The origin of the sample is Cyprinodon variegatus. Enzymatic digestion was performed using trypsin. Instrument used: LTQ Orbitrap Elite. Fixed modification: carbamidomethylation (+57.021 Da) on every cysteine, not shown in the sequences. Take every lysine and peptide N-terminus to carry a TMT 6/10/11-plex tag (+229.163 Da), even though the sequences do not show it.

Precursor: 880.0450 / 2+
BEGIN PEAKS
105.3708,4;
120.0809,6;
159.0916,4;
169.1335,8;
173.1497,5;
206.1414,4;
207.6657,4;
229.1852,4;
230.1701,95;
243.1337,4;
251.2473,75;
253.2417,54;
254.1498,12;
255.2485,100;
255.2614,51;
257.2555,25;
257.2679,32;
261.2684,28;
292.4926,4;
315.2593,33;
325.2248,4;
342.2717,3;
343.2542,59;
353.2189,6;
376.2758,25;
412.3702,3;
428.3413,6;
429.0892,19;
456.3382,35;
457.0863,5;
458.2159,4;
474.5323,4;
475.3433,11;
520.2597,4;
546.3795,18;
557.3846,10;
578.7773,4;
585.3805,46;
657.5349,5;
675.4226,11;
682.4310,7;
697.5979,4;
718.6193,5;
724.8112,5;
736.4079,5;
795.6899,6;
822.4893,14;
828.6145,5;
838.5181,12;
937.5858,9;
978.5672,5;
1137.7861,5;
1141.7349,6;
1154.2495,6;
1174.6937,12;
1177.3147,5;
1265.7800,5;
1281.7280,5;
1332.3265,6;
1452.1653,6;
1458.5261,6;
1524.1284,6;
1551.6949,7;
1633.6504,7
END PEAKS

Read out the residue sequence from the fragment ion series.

For the precursor at m/z 880.0450 in charge state 2+, the neutral mass is 1758.075 Da.

y-ion series, C-terminus onward, starting at 19.018 (water plus a proton):
y1 376.2758: +357.2580 = K(+229.16)
y2 475.3433: +99.0675 = V
y3 546.3795: +71.0362 = A
y4 675.4226: +129.0431 = E
y5 822.4893: +147.0667 = F
y7 978.5672: +156.0779 = maybe G + V; order not shown
y9 1174.6937: +196.1265 = maybe P + V; order not shown
Remainder from the last y ion to MH+: 584.39 = residues left unassigned

b ladder (N-terminus first), start = proton (1.007):
b1 343.2542: +342.2469 = L/I with the terminal +229.16
b2 456.3382: +113.0840 = L/I
b3 585.3805: +129.0423 = E
b4 682.4310: +97.0505 = P
b? 838.5181: +156.0871 = maybe R, or G + V; order not shown
b? 937.5858: +99.0677 = V

Between the cleavages of b 682.4310 and y 978.5672, by the precursor mass: 99.09 = V
Between the cleavages of b 838.5181 and y 978.5672, by the precursor mass: 57.00 = G

The peptide assignment is ILEPVGVFEAVK, for which the calculated mass is 1758.070 Da. These steps cannot tell L from I.

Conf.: confident, 99%
Labelled peaks: 230.1701 is cleaved tag; 343.2542 is b1; 585.3805 is b3; 456.3382 is b2; 315.2593 is a1; 376.2758 is y1; 546.3795 is y3; 822.4893 is y5; 838.5181 is b6; 254.1498 is internal PVG; 1174.6937 is y9; 475.3433 is y2; 675.4226 is y4; 557.3846 is a3; 937.5858 is b7; 682.4310 is b4; 428.3413 is a2; 120.0809 is imm F; 353.2189 is internal PVGV; 978.5672 is y7